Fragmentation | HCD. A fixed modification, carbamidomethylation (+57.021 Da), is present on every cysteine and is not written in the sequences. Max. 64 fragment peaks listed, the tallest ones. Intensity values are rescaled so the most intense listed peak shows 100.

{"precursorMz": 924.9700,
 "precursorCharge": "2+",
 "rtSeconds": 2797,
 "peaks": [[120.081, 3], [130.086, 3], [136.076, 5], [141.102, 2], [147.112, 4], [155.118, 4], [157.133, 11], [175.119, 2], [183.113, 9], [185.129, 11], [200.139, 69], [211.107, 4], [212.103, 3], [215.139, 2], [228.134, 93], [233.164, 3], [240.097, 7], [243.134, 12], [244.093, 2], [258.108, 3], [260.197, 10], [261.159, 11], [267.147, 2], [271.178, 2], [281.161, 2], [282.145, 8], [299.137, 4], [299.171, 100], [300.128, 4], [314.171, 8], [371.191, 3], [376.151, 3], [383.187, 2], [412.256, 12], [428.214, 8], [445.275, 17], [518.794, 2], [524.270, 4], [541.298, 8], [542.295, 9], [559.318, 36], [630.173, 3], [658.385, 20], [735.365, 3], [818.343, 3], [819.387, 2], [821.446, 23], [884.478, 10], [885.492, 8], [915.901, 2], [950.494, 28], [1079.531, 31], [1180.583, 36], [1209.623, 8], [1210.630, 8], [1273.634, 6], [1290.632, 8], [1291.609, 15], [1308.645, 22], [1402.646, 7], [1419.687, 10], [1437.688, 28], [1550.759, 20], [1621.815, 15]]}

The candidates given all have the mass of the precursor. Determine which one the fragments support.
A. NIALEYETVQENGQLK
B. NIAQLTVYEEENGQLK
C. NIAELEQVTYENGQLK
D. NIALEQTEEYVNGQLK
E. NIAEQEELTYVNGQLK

Best fit: D
Counting the matched b and y ions gives 13 for A, 9 for B, 12 for C, 18 for D and 12 for E.

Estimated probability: 99%
Peaks accounted for: y1 147.112, y2 260.197, y4 445.275, y5 559.318, y6 658.385, y7 821.446, y8 950.494, y9 1079.531, y10 1180.583, y11 1308.645, y12 1437.688, y13 1550.759, y14 1621.815, b2 228.134, b3 299.171, b4 412.256, b5 541.298, b11 1290.632, y1-17 130.086, y5-17 542.295, y11-17 1291.609, y12-18 1419.687, b2-17 211.107, b3-18 281.161, b3-17 282.145, b5-17 524.270, a2 200.139, a3 271.178, int. IA-28 157.133, int. IA 185.129, int. LE-28 215.139, int. EQ-18 240.097, int. LE 243.134, int. EQ 258.108, int. NGQ 300.128, int. ALE 314.171, int. LEQ 371.191, imm Y 136.076